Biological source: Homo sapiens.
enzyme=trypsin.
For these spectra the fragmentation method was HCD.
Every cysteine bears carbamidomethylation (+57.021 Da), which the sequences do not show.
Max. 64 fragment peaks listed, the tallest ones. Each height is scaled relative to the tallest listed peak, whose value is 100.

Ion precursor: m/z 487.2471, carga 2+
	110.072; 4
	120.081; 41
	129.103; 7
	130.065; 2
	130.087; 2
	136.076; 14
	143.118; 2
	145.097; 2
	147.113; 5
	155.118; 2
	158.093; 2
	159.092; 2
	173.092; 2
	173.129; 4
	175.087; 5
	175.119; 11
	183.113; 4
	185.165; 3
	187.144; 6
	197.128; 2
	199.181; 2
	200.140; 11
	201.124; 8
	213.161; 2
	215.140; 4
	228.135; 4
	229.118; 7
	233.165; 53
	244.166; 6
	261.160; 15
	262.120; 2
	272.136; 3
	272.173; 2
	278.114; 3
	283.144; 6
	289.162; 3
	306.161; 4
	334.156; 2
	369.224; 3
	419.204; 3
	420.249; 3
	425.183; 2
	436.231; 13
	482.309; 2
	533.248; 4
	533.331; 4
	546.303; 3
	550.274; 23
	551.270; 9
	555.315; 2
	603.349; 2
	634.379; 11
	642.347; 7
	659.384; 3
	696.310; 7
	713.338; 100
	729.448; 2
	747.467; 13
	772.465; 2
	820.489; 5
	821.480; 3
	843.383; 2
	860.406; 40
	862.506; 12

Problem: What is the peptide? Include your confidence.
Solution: IFYNFNR - confident, 99%

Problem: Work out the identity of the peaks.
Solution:
ion	m/z
y1+	175.119
y2+	289.162
y3+	436.231
y4+	550.274
y5+	713.338
y6+	860.406
b2+	261.160
y1-NH3+	158.093
y2-NH3+	272.136
y3-NH3+	419.204
y4-NH3+	533.248
y5-NH3+	696.310
y6-NH3+	843.383
a2+	233.165
internal-NF	262.120
internal-YN	278.114
internal-FYN	425.183
imm F	120.081
imm Y	136.076

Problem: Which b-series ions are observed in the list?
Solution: b2.

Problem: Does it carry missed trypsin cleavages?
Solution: None were missed.